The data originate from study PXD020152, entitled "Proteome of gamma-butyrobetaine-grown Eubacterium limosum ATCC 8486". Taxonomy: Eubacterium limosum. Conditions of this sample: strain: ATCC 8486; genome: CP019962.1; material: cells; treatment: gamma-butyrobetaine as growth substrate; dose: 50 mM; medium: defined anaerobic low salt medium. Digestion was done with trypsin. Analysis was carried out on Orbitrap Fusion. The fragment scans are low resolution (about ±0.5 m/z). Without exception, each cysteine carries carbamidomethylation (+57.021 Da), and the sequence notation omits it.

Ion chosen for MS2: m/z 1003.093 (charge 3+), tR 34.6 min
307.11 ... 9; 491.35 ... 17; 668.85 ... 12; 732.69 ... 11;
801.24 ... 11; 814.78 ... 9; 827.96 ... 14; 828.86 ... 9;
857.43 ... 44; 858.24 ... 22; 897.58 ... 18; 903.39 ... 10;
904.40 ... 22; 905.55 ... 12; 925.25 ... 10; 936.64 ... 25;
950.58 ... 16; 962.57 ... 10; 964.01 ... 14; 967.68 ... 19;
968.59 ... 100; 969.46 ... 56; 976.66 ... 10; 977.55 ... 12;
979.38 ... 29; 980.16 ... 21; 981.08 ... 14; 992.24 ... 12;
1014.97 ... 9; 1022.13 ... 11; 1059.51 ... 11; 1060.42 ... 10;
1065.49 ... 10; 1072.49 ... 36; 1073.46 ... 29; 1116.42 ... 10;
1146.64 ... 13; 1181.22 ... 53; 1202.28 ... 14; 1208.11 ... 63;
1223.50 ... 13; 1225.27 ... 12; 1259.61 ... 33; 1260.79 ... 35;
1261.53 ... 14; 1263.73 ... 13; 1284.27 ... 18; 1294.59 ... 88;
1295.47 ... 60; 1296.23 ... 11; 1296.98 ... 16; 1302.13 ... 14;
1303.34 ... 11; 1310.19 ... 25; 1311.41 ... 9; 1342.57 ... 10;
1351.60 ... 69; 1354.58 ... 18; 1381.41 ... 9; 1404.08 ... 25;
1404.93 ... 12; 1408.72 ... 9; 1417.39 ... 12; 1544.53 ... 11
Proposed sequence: SMGEGPEYEAGWSYGADCGVNDLAAICK
ID confidence: highly likely, 90%
Runners-up: nothing close
Modifications: only the fixed ones | Elemental formula: C127H187N33O46S3 | Theoretical neutral mass: 3006.2470 Da | Share of listed intensity explained: 24% | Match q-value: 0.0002
Marked peaks:
307.11 ... 9 <y2+>; 491.35 ... 17 <y4+>; 668.85 ... 12 <n/a>; 732.69 ... 11 <y14++>;
801.24 ... 11 <b15++>; 814.78 ... 9 <n/a>; 827.96 ... 14 <b16-H2O++>; 828.86 ... 9 <n/a>;
857.43 ... 44 <y16++>; 858.24 ... 22 <n/a>; 897.58 ... 18 <n/a>; 903.39 ... 10 <n/a>;
904.40 ... 22 <y8+>; 905.55 ... 12 <y8+ M+1>; 925.25 ... 10 <n/a>; 936.64 ... 25 <n/a>;
950.58 ... 16 <y17++>; 962.57 ... 10 <n/a>; 964.01 ... 14 <n/a>; 967.68 ... 19 <n/a>;
968.59 ... 100 <n/a>; 969.46 ... 56 <n/a>; 976.66 ... 10 <n/a>; 977.55 ... 12 <n/a>;
979.38 ... 29 <y18++>; 980.16 ... 21 <n/a>; 981.08 ... 14 <n/a>; 992.24 ... 12 <n/a>;
1014.97 ... 9 <n/a>; 1022.13 ... 11 <n/a>; 1059.51 ... 11 <n/a>; 1060.42 ... 10 <n/a>;
1065.49 ... 10 <n/a>; 1072.49 ... 36 <n/a>; 1073.46 ... 29 <n/a>; 1116.42 ... 10 <n/a>;
1146.64 ... 13 <n/a>; 1181.22 ... 53 <n/a>; 1202.28 ... 14 <n/a>; 1208.11 ... 63 <n/a>;
1223.50 ... 13 <b23++>; 1225.27 ... 12 <y22++>; 1259.61 ... 33 <n/a>; 1260.79 ... 35 <n/a>;
1261.53 ... 14 <n/a>; 1263.73 ... 13 <n/a>; 1284.27 ... 18 <n/a>; 1294.59 ... 88 <b12+ or b25++>;
1295.47 ... 60 <n/a>; 1296.23 ... 11 <n/a>; 1296.98 ... 16 <n/a>; 1302.13 ... 14 <y24++>;
1303.34 ... 11 <n/a>; 1310.19 ... 25 <n/a>; 1311.41 ... 9 <n/a>; 1342.57 ... 10 <n/a>;
1351.60 ... 69 <n/a>; 1354.58 ... 18 <n/a>; 1381.41 ... 9 <b13+>; 1404.08 ... 25 <n/a>;
1404.93 ... 12 <n/a>; 1408.72 ... 9 <n/a>; 1417.39 ... 12 <n/a>; 1544.53 ... 11 <b14+>